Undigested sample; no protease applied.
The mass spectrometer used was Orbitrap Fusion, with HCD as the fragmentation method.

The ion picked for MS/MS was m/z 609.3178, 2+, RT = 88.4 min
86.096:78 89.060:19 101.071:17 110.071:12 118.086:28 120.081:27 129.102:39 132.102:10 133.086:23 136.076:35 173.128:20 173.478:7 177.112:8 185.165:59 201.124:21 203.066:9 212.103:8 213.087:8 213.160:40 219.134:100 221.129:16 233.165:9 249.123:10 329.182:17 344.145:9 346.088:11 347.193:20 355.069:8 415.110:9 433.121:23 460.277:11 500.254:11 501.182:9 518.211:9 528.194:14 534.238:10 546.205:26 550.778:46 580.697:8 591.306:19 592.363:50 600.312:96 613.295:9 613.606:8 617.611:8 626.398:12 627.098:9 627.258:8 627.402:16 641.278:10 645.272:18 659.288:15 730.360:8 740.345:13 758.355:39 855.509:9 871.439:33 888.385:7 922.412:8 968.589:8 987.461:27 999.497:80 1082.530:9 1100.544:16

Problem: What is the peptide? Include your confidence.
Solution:
#1 VLSDDDLLQTV (99%)

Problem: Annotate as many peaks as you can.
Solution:
Imm-L/I	86.096
Imm-Q	101.071
y1	118.086
a2	185.165
y2-18	201.124
internal SD	203.066
b2	213.160
y2	219.134
y3-18	329.182
internal DDL	344.145
internal DDD	346.088
y3	347.193
internal SDDD	433.121
y4	460.277
precursor-18^2	600.312
b6-18	627.258
b6	645.272
a7	730.360
b7-18	740.345
b7	758.355
b8	871.439
y9-18	987.461
b9	999.497
b10-18	1082.530
b10	1100.544

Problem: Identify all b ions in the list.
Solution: b2, b6, b7, b8, b9 and b10.

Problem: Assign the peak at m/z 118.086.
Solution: You are looking at y1 at m/z 118.086, which corresponds to the last residue (V), charge 1+.

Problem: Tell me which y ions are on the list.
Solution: y1, y2, y3 and y4.